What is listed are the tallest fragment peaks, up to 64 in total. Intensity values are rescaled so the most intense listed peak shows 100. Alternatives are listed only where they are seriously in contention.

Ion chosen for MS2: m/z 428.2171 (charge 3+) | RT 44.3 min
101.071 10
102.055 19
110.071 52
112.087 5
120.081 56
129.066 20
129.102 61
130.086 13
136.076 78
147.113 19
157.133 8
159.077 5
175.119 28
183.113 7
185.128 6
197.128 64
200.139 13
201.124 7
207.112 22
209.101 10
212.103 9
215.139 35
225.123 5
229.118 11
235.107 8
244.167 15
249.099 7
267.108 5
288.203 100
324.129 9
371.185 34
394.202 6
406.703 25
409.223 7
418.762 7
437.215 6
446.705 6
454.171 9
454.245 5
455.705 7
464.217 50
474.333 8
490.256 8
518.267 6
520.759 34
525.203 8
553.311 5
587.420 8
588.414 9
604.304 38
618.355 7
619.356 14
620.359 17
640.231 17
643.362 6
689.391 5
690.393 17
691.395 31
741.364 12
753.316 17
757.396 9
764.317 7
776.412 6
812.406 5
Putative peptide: EILDAHNSDIR [99%]
Monoisotopic mass: 1281.6313 Da
Precursor mass error: -1.4 ppm
Share of listed intensity explained: 41%
Neutral mass: 1281.629 Da
Residues the ladder does not order: E1-I2, N7-D9
Marked peaks: y1 175.119, y2 288.203, y5 604.304, y6 741.364, y6++ 371.185, y7 812.406, y7++ 406.703, y8++ 464.217, y9++ 520.759, y8-NH3++ 455.705, b2-H2O 225.123, a1 102.055, a2 215.139, internal DAH 324.129, internal LDAH 437.215, internal HNSD 454.171, H immonium 110.071, R-NH3 immonium 112.087

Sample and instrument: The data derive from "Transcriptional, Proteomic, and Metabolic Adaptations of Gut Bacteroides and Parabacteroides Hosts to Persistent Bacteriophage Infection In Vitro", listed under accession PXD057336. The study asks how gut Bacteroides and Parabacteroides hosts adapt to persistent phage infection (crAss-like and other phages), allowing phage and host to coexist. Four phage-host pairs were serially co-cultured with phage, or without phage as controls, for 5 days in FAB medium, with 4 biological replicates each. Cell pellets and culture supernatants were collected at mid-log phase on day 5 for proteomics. The proteins had been digested by trypsin. Fragment spectra were generated by HCD and measured on Orbitrap Exploris 480.